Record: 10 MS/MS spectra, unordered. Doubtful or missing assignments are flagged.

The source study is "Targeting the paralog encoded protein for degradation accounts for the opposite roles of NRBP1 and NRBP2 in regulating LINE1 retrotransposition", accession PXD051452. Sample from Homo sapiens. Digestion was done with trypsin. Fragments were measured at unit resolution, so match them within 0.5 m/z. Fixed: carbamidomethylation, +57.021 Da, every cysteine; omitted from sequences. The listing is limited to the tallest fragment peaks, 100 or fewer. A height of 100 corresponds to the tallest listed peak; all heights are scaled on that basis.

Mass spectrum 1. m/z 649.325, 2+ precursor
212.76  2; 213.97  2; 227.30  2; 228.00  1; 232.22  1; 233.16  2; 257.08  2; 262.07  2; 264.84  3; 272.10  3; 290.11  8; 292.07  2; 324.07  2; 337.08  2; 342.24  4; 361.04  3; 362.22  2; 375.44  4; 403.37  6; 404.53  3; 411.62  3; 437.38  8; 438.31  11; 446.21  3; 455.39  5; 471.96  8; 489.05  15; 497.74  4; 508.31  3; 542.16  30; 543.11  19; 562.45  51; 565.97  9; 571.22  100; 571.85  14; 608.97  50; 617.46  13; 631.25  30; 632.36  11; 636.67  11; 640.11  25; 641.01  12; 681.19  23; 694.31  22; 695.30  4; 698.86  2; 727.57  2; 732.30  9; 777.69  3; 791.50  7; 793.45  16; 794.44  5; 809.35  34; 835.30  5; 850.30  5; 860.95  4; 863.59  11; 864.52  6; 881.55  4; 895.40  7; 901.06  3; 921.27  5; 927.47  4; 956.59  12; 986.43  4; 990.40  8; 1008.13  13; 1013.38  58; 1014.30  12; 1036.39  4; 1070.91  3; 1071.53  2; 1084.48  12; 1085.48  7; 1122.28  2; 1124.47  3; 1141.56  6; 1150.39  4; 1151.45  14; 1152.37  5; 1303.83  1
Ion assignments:
m/z 290.11: y2 +E(+14.02)K
m/z 565.97: y4 +YI
m/z 681.19: y5 +D
m/z 809.35: y6 +Q
m/z 956.59: y7 +F
m/z 1013.38: y8 +G
m/z 1141.56: y9 +Q
m/z 571.22: y9++
m/z 342.24: b4
m/z 489.05: b5 +F
m/z 617.46: b6 +Q
m/z 732.30: b7 +D
m/z 895.40: b8 +Y
m/z 1151.45: b10 +IE(+14.02)
m/z 272.10: y2-H2O
m/z 1124.47: y9-NH3
m/z 562.45: y9-H2O++
m/z 324.07: b4-H2O
m/z 990.40: b9-H2O
m/z 257.08: a3
m/z 640.11: precursor-H2O++
m/z 1014.30: y8 isotope
m/z 1152.37: b10 isotope
Top candidate: GVQGFQDYIE(+14.02)K
Confidence: highly likely

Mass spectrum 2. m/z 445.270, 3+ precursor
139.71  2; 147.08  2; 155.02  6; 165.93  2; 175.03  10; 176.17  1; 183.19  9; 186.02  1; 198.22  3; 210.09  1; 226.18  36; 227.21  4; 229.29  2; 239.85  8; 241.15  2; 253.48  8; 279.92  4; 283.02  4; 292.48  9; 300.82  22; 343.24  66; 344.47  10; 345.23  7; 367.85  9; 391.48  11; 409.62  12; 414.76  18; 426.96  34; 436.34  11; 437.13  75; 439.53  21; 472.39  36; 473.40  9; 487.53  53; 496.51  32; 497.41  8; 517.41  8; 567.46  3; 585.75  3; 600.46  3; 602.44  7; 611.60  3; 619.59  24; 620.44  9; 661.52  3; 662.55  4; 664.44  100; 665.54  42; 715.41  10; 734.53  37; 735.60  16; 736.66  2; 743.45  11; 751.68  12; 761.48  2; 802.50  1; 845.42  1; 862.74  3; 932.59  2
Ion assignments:
m/z 175.03: y1 +R
m/z 343.24: y3 +PA
m/z 472.39: y4 +E
m/z 600.46: y5 +K
m/z 300.82: y5++
m/z 715.41: y6 +D
m/z 414.76: y7++ +L
m/z 619.59: b5
m/z 734.53: b6 +D
m/z 367.85: b6++
m/z 862.74: b7 +K
m/z 496.51: b8++ +E
m/z 391.48: b3-H2O
m/z 602.44: b5-NH3
m/z 487.53: b8-H2O++
m/z 439.53: precursor-H2O+++
m/z 473.40: y4 isotope
m/z 620.44: b5 isotope
m/z 735.60: b6 isotope
Top candidate: (+26.02)-LRLPLDKEPAR
Confidence: more likely than not

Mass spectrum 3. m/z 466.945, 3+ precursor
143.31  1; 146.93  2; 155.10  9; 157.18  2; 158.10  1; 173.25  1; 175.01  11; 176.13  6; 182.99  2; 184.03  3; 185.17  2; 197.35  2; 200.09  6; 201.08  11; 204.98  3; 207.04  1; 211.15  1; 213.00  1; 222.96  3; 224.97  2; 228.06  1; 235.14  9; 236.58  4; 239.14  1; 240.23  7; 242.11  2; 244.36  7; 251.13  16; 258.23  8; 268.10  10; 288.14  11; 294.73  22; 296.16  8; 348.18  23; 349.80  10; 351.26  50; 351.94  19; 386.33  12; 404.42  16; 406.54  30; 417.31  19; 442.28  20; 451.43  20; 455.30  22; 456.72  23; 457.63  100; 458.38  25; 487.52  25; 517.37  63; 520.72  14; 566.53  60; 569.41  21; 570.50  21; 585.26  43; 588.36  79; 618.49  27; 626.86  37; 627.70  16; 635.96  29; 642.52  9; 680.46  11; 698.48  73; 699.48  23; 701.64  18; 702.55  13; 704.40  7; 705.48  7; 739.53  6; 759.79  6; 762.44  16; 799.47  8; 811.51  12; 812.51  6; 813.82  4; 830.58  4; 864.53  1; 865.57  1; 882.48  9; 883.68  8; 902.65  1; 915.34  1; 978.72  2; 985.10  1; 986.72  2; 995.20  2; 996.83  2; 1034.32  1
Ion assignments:
m/z 404.42: y3 +KEK
m/z 517.37: y4 +L
m/z 588.36: y5 +A
m/z 294.73: y5++
m/z 701.64: y6 +I
m/z 351.26: y6++
m/z 830.58: y7 +E
m/z 451.43: y8++ +A
m/z 566.53: y10++ +TE
m/z 569.41: b5
m/z 698.48: b6 +E
m/z 349.80: b6++
m/z 811.51: b7 +I
m/z 406.54: b7++
m/z 882.48: b8 +A
m/z 626.86: b11++ +LKE
m/z 258.23: y2-H2O
m/z 386.33: y3-H2O
m/z 680.46: b6-H2O
m/z 240.23: a2
m/z 699.48: b6 isotope
Top candidate: (+26.02)-LKTEAEIALKEK
Confidence: highly likely

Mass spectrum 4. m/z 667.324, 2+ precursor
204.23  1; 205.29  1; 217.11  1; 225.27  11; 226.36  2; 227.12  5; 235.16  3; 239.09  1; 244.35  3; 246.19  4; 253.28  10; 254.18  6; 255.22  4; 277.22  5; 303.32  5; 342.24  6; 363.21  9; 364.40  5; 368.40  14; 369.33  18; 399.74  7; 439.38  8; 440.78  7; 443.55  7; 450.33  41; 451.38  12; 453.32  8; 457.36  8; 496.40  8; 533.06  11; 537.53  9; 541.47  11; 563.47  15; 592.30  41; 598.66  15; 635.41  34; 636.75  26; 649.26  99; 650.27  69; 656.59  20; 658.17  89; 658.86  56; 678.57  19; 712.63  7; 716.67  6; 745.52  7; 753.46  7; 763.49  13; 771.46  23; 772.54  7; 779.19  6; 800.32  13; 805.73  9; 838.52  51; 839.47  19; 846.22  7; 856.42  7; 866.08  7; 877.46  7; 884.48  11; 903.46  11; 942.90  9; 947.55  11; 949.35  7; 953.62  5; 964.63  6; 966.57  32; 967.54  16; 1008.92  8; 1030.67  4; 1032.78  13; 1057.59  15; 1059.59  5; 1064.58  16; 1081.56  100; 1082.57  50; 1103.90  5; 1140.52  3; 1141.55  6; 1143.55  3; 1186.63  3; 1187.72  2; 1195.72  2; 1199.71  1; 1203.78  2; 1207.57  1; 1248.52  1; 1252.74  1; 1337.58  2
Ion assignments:
m/z 363.21: y3 +TSR
m/z 450.33: y4 +S
m/z 563.47: y5 +L
m/z 678.57: y6 +D
m/z 838.52: y7 +C
m/z 966.57: y8 +Q
m/z 1081.56: y9 +D
m/z 541.47: y9++
m/z 253.28: b2 +(+26.02)-LL
m/z 368.40: b3 +D
m/z 496.40: b4 +Q
m/z 771.46: b6 +CD
m/z 884.48: b7 +L
m/z 244.35: y2-H2O
m/z 1064.58: y9-NH3
m/z 753.46: b6-H2O
m/z 953.62: b8-H2O
m/z 1141.55: b10-H2O
m/z 225.27: a2
m/z 658.17: precursor-H2O++
m/z 451.38: y4 isotope
m/z 772.54: b6 isotope
m/z 839.47: y7 isotope
m/z 967.54: y8 isotope
m/z 1082.57: y9 isotope
Top candidate: (+26.02)-LLDQCDLSTSR
Confidence: more likely than not

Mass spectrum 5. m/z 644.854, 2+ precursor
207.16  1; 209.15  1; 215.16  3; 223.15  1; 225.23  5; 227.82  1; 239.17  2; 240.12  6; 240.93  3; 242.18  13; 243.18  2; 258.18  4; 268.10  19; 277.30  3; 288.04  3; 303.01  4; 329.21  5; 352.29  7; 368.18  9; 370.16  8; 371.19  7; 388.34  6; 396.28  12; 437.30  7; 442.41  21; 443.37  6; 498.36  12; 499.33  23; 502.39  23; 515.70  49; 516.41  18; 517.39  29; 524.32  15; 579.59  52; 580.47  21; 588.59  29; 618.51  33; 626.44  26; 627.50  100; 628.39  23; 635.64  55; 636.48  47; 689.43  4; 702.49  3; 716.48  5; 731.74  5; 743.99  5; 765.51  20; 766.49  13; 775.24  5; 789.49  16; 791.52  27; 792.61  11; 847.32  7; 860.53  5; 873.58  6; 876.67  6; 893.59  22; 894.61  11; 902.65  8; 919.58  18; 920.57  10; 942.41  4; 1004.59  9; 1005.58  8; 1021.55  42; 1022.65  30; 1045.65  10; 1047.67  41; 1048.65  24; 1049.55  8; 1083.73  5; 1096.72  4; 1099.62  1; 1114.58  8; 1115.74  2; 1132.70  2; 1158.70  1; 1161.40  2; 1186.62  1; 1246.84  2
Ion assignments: no assignments
Top candidate: no confident match

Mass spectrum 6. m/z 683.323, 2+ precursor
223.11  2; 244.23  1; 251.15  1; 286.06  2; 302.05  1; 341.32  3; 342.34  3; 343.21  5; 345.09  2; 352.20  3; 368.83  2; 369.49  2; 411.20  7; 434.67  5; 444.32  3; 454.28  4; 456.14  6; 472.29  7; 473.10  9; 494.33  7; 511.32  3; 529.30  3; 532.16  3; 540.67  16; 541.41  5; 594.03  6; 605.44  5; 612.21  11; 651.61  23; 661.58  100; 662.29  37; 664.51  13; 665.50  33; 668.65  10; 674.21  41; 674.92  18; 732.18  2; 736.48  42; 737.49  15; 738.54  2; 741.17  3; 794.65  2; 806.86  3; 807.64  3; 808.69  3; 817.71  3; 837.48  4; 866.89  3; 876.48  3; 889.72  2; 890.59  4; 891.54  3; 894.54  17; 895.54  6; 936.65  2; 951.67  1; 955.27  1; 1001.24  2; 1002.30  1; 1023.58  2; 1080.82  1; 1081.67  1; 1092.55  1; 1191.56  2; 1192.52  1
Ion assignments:
m/z 411.20: y3 +HVR
m/z 736.48: y6 +PVE
m/z 837.48: y7 +T
m/z 894.54: y8 +G
m/z 540.67: y10++ +GE
m/z 343.21: b4
m/z 472.29: b5 +E
m/z 529.30: b6 +G
m/z 1092.55: b11
m/z 1191.56: b12 +V
m/z 876.48: y8-H2O
m/z 454.28: b5-H2O
m/z 511.32: b6-H2O
m/z 612.21: b7-H2O
m/z 444.32: a5
m/z 674.21: precursor-H2O++
m/z 737.49: y6 isotope
m/z 895.54: y8 isotope
m/z 1192.52: b12 isotope
Top candidate: (+26.02)-SGDGEGTPVEHVR
Confidence: more likely than not

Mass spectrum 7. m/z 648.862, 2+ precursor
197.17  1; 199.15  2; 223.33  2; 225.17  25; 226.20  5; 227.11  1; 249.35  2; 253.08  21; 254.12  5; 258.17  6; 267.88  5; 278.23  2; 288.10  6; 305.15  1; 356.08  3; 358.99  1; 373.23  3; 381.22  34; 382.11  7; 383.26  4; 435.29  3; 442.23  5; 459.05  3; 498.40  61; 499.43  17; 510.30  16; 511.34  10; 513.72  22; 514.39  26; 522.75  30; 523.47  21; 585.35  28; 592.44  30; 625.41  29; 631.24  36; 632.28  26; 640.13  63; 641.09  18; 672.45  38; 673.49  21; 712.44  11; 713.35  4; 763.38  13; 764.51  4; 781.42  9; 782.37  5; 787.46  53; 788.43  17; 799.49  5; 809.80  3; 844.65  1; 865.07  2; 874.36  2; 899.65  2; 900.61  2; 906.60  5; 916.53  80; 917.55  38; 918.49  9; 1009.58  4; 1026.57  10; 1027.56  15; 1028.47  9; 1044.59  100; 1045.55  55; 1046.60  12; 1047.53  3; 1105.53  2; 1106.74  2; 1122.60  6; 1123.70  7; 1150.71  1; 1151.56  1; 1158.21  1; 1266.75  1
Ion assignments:
m/z 288.10: y2 +LR
m/z 498.40: y4 +PL
m/z 585.35: y5 +S
m/z 672.45: y6 +S
m/z 787.46: y7 +D
m/z 916.53: y8 +E
m/z 1044.59: y9 +Q
m/z 522.75: y9++
m/z 253.08: b2 +(+26.02)-LL
m/z 381.22: b3 +Q
m/z 510.30: b4 +E
m/z 625.41: b5 +D
m/z 712.44: b6 +S
m/z 799.49: b7 +S
m/z 1009.58: b9 +PL
m/z 1122.60: b10 +L
m/z 1026.57: y9-H2O
m/z 1027.56: y9-NH3
m/z 781.42: b7-H2O
m/z 225.17: a2
m/z 640.13: precursor-H2O++
m/z 382.11: b3 isotope
m/z 499.43: y4 isotope
m/z 673.49: y6 isotope
m/z 713.35: b6 isotope
m/z 788.43: y7 isotope
m/z 917.55: y8 isotope
m/z 1028.47: y9-NH3 isotope
m/z 1045.55: y9 isotope
Top candidate: (+26.02)-LLQEDSSPLLR
Confidence: about even

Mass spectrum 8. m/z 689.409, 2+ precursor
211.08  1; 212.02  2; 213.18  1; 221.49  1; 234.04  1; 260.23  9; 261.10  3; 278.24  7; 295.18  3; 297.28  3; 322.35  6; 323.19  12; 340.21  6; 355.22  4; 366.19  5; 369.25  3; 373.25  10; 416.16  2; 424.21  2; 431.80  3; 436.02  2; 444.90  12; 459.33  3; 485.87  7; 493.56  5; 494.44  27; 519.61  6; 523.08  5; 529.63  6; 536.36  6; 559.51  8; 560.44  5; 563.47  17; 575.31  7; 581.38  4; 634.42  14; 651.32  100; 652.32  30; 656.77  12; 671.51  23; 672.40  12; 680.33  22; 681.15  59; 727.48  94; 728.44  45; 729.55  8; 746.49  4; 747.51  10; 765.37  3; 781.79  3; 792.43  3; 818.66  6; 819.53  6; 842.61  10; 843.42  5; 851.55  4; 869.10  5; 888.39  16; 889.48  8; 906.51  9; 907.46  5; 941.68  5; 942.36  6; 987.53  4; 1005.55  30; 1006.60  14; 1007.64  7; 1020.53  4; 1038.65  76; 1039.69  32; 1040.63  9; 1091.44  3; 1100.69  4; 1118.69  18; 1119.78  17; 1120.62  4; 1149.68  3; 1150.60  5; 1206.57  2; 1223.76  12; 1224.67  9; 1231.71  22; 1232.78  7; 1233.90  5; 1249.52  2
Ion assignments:
m/z 260.23: y2 +LK
m/z 373.25: y3 +L
m/z 559.51: y5 +SV
m/z 727.48: y7 +PA
m/z 842.61: y8 +D
m/z 941.68: y9 +V
m/z 1038.65: y10 +P
m/z 1223.76: y12 +GQ
m/z 340.21: b3 +(+26.02)-KGQ
m/z 536.36: b5 +PV
m/z 651.32: b6 +D
m/z 906.51: b9 +PAS
m/z 1005.55: b10 +V
m/z 1118.69: b11 +L
m/z 1231.71: b12 +L
m/z 1020.53: y10-H2O
m/z 1149.68: y11-NH3
m/z 322.35: b3-H2O
m/z 323.19: b3-NH3
m/z 634.42: b6-NH3
m/z 888.39: b9-H2O
m/z 987.53: b10-H2O
m/z 1100.69: b11-H2O
m/z 680.33: precursor-H2O++
m/z 652.32: b6 isotope
m/z 728.44: y7 isotope
m/z 843.42: y8 isotope
m/z 907.46: b9 isotope
m/z 1006.60: b10 isotope
m/z 1039.69: y10 isotope
m/z 1224.67: y12 isotope
m/z 1232.78: b12 isotope
Top candidate: (+26.02)-KGQPVDPASVLLK
Confidence: highly likely

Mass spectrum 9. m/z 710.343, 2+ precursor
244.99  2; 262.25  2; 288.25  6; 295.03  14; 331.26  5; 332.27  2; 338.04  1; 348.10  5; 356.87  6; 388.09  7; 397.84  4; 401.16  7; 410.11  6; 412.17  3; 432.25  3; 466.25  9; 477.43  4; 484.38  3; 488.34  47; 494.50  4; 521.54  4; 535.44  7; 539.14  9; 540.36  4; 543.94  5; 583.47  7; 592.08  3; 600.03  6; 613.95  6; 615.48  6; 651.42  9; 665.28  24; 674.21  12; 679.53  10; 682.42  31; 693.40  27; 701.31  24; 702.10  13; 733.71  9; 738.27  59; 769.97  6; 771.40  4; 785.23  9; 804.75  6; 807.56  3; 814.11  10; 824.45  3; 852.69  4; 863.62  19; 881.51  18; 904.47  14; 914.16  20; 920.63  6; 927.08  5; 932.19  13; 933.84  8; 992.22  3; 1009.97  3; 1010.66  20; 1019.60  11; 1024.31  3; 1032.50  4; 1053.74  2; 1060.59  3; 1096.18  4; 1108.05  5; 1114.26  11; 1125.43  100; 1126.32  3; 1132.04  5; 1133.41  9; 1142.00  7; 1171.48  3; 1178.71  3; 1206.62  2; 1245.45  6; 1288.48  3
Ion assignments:
m/z 288.25: y2 +LR
m/z 401.16: y3 +L
m/z 488.34: y4 +S
m/z 651.42: y5 +Y
m/z 738.27: y6 +S
m/z 881.51: y7 +E(+14.02)
m/z 1010.66: y8 +E
m/z 1125.43: y9 +D
m/z 295.03: b2 +FF
m/z 410.11: b3 +D
m/z 539.14: b4 +E
m/z 682.42: b5 +E(+14.02)
m/z 932.19: b7 +SY
m/z 1019.60: b8 +S
m/z 1245.45: b10 +LL
m/z 914.16: b7-H2O
m/z 1114.26: b9-H2O
m/z 701.31: precursor-H2O++
m/z 1126.32: y9 isotope
Top candidate: FFDEE(+14.02)SYSLLR
Confidence: highly likely

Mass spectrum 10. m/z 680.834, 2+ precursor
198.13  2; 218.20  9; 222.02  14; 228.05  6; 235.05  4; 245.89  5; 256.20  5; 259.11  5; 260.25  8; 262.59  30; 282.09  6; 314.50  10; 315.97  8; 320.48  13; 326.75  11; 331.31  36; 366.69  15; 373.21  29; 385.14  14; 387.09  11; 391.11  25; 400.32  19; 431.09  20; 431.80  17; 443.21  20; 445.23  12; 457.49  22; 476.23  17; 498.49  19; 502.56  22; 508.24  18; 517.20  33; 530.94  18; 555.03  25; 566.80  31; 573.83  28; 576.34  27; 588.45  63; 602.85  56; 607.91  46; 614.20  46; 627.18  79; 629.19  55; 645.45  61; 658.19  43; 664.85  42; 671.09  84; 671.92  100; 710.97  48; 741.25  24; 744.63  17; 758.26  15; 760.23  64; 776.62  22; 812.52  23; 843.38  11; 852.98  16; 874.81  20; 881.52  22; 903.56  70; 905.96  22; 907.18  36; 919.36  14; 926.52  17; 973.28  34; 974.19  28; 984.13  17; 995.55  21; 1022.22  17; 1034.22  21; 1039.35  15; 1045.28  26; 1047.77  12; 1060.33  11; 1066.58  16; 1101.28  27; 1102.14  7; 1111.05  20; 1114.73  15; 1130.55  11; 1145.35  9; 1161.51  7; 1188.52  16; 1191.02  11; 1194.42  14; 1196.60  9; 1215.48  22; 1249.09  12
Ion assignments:
m/z 260.25: y2 +LK
m/z 331.31: y3 +A
m/z 517.20: y5 +EG
m/z 588.45: y6 +A
m/z 760.23: y8 +AT
m/z 903.56: y9 +E(+14.02)
m/z 1045.28: y11 +AA
m/z 315.97: b3 +DAE
m/z 387.09: b4 +A
m/z 973.28: b10
m/z 1101.28: b12 +GA
m/z 671.92: precursor-H2O++
m/z 1102.14: b12 isotope
Top candidate: DAEAAE(+14.02)ATAEGALK
Confidence: highly likely